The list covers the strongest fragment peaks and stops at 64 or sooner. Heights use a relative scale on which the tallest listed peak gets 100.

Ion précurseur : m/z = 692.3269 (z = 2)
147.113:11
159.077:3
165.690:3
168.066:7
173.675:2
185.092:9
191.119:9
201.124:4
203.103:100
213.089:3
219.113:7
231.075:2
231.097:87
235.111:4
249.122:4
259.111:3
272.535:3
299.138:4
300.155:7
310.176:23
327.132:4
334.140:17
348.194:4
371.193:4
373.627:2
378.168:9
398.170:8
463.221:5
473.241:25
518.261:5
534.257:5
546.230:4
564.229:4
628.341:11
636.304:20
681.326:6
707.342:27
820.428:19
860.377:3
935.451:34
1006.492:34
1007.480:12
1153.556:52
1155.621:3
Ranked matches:
* TEFADIAYYYK 99%
Calculated monoisotopic mass: 1382.6394 Da
Precursor error: -0.1 ppm
Matched intensity: 83%
Cleavages seen: 9 of 10
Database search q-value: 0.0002
Organism: Ramazzottius varieornatus
Neutral mass: 1382.639 Da
Order not shown by the fragments: T1-E2
Peak labels: 147.113 y1; 191.119 int(FA-CO); 203.103 a2; 213.089 b2-H2O; 219.113 int(FA); 231.097 b2; 300.155 int(ADI); 310.176 y2; 334.140 int(FAD); 348.194 int(IAY); 371.193 int(ADIA); 378.168 b3; 398.170 int(AYY); 463.221 int(DIAY); 473.241 y3; 564.229 b5; 636.304 y4; 707.342 y5; 820.428 y6; 935.451 y7; 1006.492 y8; 1153.556 y9

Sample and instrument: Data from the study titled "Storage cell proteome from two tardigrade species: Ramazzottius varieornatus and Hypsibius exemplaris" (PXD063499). Organisms in this study: Ramazzottius varieornatus and Hypsibius exemplaris. Conditions of this sample: material: storage cells; treatment: starved 48 h. Peptides were produced with trypsin as the protease. Data were collected with HCD fragmentation on Orbitrap Exploris 480.